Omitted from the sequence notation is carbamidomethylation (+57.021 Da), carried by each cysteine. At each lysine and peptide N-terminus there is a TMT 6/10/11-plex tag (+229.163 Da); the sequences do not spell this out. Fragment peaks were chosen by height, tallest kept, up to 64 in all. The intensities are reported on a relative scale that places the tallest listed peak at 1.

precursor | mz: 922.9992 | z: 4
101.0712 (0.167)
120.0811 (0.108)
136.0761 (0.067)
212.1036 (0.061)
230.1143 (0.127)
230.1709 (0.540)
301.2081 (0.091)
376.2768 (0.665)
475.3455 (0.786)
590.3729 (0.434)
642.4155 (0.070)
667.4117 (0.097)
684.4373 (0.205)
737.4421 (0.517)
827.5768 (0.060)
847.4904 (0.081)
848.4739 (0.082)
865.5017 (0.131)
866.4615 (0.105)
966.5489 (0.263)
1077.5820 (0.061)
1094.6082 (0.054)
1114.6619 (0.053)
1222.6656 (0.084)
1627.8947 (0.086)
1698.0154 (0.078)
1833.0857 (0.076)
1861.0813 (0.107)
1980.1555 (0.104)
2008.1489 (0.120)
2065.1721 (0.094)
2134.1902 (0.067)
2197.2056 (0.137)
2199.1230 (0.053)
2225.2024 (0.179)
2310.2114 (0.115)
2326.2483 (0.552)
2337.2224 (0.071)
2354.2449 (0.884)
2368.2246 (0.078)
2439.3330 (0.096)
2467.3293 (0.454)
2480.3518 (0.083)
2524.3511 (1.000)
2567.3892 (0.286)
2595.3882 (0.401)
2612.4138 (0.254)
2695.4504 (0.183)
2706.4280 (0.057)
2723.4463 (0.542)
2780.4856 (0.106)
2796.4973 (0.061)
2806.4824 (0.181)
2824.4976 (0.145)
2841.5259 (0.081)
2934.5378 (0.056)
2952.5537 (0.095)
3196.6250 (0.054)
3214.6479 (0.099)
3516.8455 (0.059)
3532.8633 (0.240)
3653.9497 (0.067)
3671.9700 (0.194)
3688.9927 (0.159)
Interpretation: ALNRPPTYPTKYFGCELGAQTQFDVK
Confidence in the match: 99%
Alternatives: n/a
Modifications: only the fixed ones | Molecular formula: C160[13C]12H265N38[15N]3O46S | Monoisotopic mass: 3687.9692 Da | Error: -0.4 ppm | Cleavages seen: 17 of 25 | Source protein: Eukaryotic translation initiation factor 5 (EIF5, P55010) | Organism: Homo sapiens | Order not shown by the fragments: L2-R4, P5-K11
Matched peaks:
  376.28 y1
  475.35 y2
  590.37 y3
  737.44 y4
  865.50 y5
  966.55 y6
  1094.61 y7
  1222.67 y9
  301.21 b1
  684.44 b4
  1698.02 b11
  1861.08 b12
  2008.15 b13
  2065.17 b14
  2225.20 b15
  2354.24 b16
  2467.33 b17
  2524.35 b18
  2595.39 b19
  2723.45 b20
  2824.50 b21
  2952.55 b22
  3214.65 b24
  847.49 y5-H2O
  848.47 y5-NH3
  1077.58 y7-NH3
  667.41 b4-NH3
  2337.22 b16-NH3
  2706.43 b20-NH3
  2806.48 b21-H2O
  2934.54 b22-H2O
  3196.63 b24-H2O
  1833.09 a12
  1980.16 a13
  2197.21 a15
  2326.25 a16
  2439.33 a17
  2567.39 a19
  2695.45 a20
  2796.50 a21
  3688.99 p
  212.10 internal QT-H2O
  230.11 internal QT
  101.07 immonium Q
  120.08 immonium F
  136.08 immonium Y
  230.17 intact tag

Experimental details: The specimen is from Homo sapiens. Conditions of this sample: strain: iPSC line with NKX2-1 GFP and SFTPC tdTomato reporters; material: iPSC-derived alveolar epithelial type 2 cells; genotype: doxycycline-inducible KRAS G12D in AAVS1; extract: whole proteome; tmt mix: doxycycline vs vehicle. Protease: trypsin. Acquisition was done on Q Exactive HF-X. Fragment peaks have been charge-reduced to 1+ wherever their charge could be determined.